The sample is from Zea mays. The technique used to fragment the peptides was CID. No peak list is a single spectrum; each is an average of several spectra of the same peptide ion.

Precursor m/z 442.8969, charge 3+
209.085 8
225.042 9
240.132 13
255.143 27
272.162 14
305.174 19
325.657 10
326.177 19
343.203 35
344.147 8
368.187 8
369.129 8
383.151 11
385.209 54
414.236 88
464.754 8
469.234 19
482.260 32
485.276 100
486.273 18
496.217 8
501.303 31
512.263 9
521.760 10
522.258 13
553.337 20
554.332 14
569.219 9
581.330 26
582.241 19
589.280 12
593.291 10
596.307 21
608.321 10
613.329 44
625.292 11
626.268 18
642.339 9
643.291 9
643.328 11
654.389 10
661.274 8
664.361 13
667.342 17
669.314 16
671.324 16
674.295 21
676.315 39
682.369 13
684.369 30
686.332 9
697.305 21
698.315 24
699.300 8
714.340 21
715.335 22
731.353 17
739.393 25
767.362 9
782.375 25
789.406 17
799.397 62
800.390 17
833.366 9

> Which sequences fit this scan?
GNIDKDAQAAAPR (99%)

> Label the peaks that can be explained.
- 485.276: y5+
- 414.236: y4+
- 799.397: y8+
- 613.329: y6+
- 343.203: y3+
- 684.369: y7+
- 255.143: y2-NH3+
- 782.375: y8-NH3+
- 714.340: b7+
- 596.307: y6-NH3+
- 697.305: b7-NH3+
- 326.177: y3-NH3+
- 626.268: b6-NH3+
- 486.273: y5+ M+1
- 800.390: y8+ M+1
- 667.342: y7-NH3+
- 272.162: y2+
- 240.132: internal-AAP
- 625.292: b6-H2O+
- 383.151: b4-NH3+
- 521.760: y10++
- 686.332: a7+
- 643.291: b6+